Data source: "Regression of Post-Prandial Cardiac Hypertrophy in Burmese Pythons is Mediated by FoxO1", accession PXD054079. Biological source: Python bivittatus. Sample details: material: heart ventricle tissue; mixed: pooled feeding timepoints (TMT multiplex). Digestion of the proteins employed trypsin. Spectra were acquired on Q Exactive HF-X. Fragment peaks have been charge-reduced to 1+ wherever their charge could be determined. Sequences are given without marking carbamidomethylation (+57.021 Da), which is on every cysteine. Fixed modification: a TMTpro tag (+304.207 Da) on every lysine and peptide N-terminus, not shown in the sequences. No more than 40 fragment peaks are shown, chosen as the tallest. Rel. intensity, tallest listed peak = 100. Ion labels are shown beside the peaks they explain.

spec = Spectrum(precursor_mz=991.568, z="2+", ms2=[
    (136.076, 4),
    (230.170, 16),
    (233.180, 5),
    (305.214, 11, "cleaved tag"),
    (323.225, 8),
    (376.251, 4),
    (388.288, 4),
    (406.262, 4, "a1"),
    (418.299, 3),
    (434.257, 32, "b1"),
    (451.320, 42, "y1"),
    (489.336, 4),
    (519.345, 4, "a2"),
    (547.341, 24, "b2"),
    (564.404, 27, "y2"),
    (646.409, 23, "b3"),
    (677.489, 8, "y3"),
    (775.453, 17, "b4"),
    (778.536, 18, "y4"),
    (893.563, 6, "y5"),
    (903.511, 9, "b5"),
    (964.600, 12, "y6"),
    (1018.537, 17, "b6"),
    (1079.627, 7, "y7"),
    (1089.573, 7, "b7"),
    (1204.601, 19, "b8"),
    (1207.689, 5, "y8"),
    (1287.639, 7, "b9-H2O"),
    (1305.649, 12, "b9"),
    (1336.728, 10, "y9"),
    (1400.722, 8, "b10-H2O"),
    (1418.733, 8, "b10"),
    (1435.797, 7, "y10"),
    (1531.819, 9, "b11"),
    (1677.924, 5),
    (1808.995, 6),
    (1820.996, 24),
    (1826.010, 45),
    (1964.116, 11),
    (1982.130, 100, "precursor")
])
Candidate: EIVEQDADTILK
ID confidence: 99%
Modified residues: only the fixed ones; Elemental formula: C75[13C]14H150N16[15N]4O29; Theoretical neutral mass: 1981.1229 Da; Share of listed intensity explained: 77%; Cleavages seen: 11 of 11; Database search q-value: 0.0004; From protein: diphthine methyl ester synthase (DPH5, A0A9F2Q9Z0); Taxon: Python bivittatus; Precursor neutral mass: 1981.121 Da; Stretches of unproven order: none